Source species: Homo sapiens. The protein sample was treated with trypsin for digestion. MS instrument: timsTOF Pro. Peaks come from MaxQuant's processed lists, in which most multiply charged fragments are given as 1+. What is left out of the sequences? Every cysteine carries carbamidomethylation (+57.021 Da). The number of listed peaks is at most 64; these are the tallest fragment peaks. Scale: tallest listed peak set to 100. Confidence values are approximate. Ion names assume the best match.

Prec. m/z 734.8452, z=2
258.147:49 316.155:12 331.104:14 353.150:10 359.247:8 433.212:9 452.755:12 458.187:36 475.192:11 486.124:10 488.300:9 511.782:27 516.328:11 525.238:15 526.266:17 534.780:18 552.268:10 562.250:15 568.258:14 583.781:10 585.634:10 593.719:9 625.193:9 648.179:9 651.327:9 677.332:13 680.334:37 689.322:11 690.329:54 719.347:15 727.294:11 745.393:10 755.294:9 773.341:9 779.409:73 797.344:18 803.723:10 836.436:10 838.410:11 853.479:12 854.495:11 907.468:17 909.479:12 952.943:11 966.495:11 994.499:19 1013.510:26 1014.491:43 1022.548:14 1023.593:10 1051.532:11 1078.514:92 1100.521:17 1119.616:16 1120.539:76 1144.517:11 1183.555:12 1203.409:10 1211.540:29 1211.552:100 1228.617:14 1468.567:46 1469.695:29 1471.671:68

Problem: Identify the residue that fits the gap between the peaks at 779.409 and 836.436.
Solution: A difference of 57.027 is observed; it matches glycine (G), residue mass 57.021.

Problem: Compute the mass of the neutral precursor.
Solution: Neutral mass: 1467.676 Da; formula: (m/z − 1.00728) × 2.

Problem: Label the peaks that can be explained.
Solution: 258.147: y3 | 475.192: y5 | 316.155: b3 | 552.268: b5 | 680.334: b7 | 779.409: b8 | 836.436: b9 | 907.468: b10 | 994.499: b11 | 1051.532: b12 | 526.266: b12^2 | 1211.552: b13 | 690.329: b15^2 | 568.258: y13-18^2 | 1183.555: a13

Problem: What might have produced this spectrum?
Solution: SVEVHGAVGASGCPAA
Estimated probability: 0.99

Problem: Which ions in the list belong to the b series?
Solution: b3, b5, b7, b8, b9, b10, b11, b12, b13 and b15.